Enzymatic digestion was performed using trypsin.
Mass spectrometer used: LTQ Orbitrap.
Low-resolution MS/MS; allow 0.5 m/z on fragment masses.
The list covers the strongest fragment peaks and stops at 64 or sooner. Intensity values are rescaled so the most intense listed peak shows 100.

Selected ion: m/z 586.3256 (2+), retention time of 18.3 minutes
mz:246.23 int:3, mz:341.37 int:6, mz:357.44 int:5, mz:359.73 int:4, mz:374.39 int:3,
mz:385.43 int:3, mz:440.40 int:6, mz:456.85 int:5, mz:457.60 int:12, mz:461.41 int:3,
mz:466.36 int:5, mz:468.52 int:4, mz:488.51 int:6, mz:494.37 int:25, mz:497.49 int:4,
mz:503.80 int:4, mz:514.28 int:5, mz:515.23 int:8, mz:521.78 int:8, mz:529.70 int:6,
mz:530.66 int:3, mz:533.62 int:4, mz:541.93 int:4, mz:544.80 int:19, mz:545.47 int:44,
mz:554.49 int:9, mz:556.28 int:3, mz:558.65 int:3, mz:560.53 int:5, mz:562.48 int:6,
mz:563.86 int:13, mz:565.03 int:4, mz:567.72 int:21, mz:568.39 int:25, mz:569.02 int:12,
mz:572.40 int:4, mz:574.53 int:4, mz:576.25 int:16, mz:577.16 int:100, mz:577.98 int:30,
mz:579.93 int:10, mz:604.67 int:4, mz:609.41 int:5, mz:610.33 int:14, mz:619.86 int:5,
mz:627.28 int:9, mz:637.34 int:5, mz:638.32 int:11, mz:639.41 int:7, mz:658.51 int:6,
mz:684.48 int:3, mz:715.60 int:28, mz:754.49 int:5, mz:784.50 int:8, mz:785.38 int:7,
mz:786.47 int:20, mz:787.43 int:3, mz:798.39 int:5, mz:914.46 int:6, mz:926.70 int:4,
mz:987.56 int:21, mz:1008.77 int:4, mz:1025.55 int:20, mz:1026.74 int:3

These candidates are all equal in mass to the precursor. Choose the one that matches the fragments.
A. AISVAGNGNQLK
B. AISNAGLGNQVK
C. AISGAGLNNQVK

B, that is, AISNAGLGNQVK. Matched b and y ion counts: 4 for A, 16 for B and 11 for C.

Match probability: 0.99
Marked peaks: 577.16 prec-H2O 2+ | 545.47 y5 | 715.60 y7 | 494.37 y10 2+ | 987.56 y10 | 786.47 y8 | 1025.55 b11 | 610.33 b7-NH3 | 627.28 b7 | 658.51 y6 | 488.51 y4 | 609.41 b7-H2O | 798.39 b9 | 514.28 b6 | 926.70 b10 | 684.48 b8 | 787.43 y8 iso1 | 1026.74 b11 iso1 | 246.23 y2 | 374.39 y3